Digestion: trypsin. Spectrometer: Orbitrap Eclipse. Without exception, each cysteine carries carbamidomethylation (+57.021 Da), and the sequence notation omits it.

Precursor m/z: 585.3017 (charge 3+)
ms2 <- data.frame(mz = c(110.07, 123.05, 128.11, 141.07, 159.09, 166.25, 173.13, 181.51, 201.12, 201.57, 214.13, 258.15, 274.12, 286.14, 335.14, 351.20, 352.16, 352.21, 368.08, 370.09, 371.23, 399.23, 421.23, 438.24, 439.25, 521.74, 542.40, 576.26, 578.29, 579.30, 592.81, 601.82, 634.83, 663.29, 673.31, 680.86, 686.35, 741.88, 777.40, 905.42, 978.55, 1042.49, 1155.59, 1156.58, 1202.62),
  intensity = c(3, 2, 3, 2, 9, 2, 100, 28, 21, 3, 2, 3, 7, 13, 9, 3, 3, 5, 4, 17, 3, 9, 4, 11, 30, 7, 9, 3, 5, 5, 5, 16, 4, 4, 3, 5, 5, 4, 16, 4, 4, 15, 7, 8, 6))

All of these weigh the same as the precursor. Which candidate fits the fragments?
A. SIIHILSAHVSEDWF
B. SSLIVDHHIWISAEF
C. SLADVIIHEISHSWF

SLADVIIHEISHSWF, listed as C.

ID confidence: 0.99
Assigned peaks: 110.07 = imm H, 159.09 = imm W, 173.13 = a2, 201.12 = b2, 274.12 = SW internal, 286.14 = ADV internal, 352.16 = y2, 399.23 = LADV internal, 521.74 = y8++, 576.26 = y4, 578.29 = y9++, 579.30 = precursor-H2O+++, 634.83 = y10++, 663.29 = y5, 741.88 = y12++, 777.40 = y13++, 905.42 = y7, 1042.49 = y8